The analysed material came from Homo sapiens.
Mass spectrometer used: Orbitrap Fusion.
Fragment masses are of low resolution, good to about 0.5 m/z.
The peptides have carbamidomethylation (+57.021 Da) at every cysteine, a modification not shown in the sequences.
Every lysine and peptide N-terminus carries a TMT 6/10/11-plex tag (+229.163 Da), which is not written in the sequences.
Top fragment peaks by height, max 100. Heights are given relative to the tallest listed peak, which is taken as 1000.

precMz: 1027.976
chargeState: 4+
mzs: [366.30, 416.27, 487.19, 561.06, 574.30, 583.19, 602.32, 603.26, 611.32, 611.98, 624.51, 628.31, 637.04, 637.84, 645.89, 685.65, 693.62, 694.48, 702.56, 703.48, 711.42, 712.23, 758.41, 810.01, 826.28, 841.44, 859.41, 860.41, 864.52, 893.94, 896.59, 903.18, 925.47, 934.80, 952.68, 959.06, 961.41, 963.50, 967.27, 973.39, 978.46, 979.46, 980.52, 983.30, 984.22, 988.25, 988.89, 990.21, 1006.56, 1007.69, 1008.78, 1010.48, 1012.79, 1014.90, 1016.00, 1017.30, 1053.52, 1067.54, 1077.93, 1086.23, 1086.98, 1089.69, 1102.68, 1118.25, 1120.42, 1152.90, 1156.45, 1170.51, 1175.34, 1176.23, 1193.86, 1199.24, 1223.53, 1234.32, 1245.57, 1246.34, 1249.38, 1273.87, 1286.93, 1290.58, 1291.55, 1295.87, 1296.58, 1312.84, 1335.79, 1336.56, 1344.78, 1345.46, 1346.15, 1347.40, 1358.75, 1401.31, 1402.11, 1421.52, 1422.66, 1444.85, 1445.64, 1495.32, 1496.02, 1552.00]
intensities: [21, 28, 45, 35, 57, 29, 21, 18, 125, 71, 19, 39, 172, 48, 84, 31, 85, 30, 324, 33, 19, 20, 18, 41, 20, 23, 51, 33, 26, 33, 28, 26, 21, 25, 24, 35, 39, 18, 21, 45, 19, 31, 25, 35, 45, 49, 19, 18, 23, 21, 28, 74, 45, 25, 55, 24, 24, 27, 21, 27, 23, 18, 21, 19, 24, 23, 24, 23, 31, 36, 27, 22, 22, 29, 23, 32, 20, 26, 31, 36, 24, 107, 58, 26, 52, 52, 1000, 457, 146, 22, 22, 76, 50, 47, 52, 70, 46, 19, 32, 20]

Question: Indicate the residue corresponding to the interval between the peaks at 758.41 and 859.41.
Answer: Spacing 101.00 -> threonine (T), residue mass 101.05.

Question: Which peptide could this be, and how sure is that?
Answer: {"SAVSPSTFNTSIPTNAVSVVSSVDSAQASDM[Oxidation]GGES[Phospho]PGSR": "95%"}

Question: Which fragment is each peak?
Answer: 416.27 is y4; 574.30 is b4; 583.19 is y5; 611.32 is b10++; 645.89 is b11-H2O++; 702.56 is b12-H2O++; 712.23 is y6; 758.41 is b6; 826.28 is y8; 841.44 is b7-H2O; 859.41 is b7; 860.41 is b7 isotope; 973.39 is y9; 1006.56 is b8; 1010.48 is y20++; 1120.42 is b9; 1152.90 is y23++; 1175.34 is y11; 1245.57 is y25++; 1246.34 is y12; 1290.58 is b11-H2O; 1295.87 is y26++ or y27-H3PO4++; 1344.78 is y27++